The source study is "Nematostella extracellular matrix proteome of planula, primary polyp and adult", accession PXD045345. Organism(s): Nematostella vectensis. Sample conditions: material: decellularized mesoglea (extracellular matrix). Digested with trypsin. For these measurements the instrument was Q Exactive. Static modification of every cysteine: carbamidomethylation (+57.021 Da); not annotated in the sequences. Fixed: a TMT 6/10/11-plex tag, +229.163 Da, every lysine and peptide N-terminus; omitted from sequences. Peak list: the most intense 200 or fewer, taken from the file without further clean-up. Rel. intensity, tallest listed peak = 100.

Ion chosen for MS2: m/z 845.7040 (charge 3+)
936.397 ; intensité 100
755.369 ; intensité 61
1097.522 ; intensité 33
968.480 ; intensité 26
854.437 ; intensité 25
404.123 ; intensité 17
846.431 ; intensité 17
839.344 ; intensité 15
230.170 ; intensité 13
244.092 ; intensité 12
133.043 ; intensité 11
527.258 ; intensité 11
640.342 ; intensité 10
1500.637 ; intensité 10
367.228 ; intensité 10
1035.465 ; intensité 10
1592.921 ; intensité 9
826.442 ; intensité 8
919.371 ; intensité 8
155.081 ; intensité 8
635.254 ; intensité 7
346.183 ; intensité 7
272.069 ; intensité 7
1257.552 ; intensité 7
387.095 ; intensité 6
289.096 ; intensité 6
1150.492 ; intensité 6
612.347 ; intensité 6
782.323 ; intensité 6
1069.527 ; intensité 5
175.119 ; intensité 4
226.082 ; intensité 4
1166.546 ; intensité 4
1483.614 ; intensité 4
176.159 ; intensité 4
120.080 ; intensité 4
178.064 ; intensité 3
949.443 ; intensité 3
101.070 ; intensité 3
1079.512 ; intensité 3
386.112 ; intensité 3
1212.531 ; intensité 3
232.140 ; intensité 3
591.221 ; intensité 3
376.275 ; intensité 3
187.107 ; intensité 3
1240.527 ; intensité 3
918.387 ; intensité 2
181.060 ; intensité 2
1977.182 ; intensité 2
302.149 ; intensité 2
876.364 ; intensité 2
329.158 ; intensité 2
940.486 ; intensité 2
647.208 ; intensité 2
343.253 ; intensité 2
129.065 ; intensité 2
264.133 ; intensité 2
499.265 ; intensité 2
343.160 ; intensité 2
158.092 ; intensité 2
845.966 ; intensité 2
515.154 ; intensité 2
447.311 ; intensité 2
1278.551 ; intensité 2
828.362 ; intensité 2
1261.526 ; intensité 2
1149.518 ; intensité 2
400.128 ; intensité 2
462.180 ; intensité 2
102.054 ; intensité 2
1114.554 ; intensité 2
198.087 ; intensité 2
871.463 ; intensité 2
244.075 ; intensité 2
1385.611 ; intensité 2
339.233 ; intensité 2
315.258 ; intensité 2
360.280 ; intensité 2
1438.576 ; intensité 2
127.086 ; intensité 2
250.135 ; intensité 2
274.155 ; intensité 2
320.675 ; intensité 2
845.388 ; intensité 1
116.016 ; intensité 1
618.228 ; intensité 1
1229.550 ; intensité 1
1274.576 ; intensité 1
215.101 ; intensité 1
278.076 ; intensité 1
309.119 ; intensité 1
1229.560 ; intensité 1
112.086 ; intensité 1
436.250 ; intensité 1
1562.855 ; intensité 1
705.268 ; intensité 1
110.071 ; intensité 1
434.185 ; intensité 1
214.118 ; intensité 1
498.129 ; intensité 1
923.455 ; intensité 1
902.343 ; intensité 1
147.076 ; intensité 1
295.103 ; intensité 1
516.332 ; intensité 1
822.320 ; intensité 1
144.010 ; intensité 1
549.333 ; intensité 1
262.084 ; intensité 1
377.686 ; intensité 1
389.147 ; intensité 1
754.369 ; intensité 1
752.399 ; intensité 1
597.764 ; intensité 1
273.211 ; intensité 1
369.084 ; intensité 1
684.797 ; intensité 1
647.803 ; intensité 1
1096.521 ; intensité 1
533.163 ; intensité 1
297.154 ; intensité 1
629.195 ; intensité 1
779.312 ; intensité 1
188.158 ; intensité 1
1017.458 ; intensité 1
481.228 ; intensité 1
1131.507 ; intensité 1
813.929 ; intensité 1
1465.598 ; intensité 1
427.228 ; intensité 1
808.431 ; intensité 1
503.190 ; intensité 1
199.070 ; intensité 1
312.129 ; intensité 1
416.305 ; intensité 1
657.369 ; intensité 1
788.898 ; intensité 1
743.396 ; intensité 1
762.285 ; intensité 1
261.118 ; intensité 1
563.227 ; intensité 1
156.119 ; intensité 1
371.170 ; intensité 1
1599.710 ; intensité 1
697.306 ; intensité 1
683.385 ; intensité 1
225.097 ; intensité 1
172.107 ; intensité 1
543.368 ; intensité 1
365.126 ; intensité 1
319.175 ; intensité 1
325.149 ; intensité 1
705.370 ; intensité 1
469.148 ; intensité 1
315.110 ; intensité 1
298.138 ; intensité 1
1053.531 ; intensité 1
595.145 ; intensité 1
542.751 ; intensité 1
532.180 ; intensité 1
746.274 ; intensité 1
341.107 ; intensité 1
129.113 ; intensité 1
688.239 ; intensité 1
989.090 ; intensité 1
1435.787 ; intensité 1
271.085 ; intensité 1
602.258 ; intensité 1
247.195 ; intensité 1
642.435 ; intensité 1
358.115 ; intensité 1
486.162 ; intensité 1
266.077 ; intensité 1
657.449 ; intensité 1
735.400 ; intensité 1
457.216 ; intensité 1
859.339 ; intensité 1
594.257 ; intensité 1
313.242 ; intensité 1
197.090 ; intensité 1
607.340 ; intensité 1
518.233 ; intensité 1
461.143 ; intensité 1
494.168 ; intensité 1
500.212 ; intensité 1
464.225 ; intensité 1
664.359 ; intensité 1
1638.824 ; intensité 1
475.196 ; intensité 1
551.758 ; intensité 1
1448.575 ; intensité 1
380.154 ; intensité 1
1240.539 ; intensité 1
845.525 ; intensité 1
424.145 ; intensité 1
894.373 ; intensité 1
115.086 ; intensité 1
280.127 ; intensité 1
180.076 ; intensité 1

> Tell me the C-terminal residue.
Arginine, written R.

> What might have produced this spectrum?
HCIDVNECQDVPGFCENGR (0.99)

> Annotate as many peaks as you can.
y1: 175.12
y2: 232.14
y3: 346.18
y5: 635.25
y6: 782.32
y7: 839.34
y8: 936.40
y9: 1035.47
y9^2: 518.23
y10: 1150.49
y11: 1278.55
y12: 1438.58
b1: 367.23
b2: 527.26
b2^2: 264.13
b3: 640.34
b3^2: 320.68
b4: 755.37
b5: 854.44
b6: 968.48
b7: 1097.52
b8: 1257.55
b9: 1385.61
b10: 1500.64
b11: 1599.71
y1-17: 158.09
y3-17: 329.16
y4-18: 457.22
y5-17: 618.23
y7-17: 822.32
y8-18: 918.39
y8-17: 919.37
y9-18: 1017.46
y11-17: 1261.53
b7-18: 1079.51
b8-17: 1240.53
b9-17^2: 684.80
b10-17: 1483.61
a1: 339.23
a2: 499.27
a3: 612.35
a5: 826.44
a6: 940.49
a7: 1069.53
a8: 1229.56
int. PG-28: 127.09
int. PG: 155.08
int. DV-28: 187.11
int. VN: 214.12
int. DV: 215.10
int. NE-18: 226.08
int. NE: 244.09
int. CQ: 289.10
int. PGF: 302.15
int. VNE-18: 325.15
int. VNE: 343.16
int. GFC: 365.13
int. NEC-18: 386.11
int. CID: 389.15
int. NEC: 404.12
int. CENG: 461.14
int. PGFC: 462.18
int. GFCE: 494.17
int. VNEC: 503.19
int. NECQ: 532.18
int. ECQD: 533.16
int. PGFCE: 591.22
int. PGFCEN: 705.27
imm. Q: 101.07
imm. E: 102.05
imm. H: 110.07
imm. R-17: 112.09
imm. F: 120.08
imm. R: 129.11
imm. C(cam): 133.04
cleaved tag: 230.17